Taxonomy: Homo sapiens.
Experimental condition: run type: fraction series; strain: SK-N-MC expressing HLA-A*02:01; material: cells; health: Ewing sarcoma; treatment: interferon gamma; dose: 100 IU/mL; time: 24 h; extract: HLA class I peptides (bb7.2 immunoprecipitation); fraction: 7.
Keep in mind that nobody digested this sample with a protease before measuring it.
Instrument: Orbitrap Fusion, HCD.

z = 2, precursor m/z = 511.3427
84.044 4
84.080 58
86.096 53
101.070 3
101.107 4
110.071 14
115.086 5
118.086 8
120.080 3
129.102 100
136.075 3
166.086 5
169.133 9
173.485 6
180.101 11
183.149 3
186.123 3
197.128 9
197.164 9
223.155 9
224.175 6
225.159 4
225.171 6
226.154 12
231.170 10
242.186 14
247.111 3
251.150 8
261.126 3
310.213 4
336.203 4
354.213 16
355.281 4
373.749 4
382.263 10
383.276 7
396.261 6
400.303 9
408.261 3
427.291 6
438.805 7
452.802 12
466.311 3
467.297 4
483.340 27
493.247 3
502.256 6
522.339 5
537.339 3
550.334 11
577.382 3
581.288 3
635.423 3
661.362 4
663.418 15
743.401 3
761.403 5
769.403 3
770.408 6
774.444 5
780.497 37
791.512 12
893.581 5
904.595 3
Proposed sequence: KLPKQPVIV
Probability correct: 99%
Modifications: none
Elemental formula: C49H88N12O11
Monoisotopic mass: 1020.6696 Da
Error: +1.3 ppm
Intensity explained: 46%
Bond coverage: 5 of 8
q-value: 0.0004
Assignments: 84.044 is imm(Q-NH3), 84.080 is imm(K-NH3), 86.096 is imm(L/I), 101.070 is imm(Q), 101.107 is a1, 118.086 is y1, 224.175 is b2-H2O, 225.159 is b2-NH3, 231.170 is y2, 242.186 is b2, 310.213 is int PVI, 354.213 is int PKQ, 396.261 is b7^2, 427.291 is y4, 452.802 is b8^2, 467.297 is int LPKQ, 550.334 is int PKQPV, 577.382 is b5-H2O, 663.418 is int PKQPVI, 780.497 is y7, 791.512 is b7, 893.581 is y8, 904.595 is b8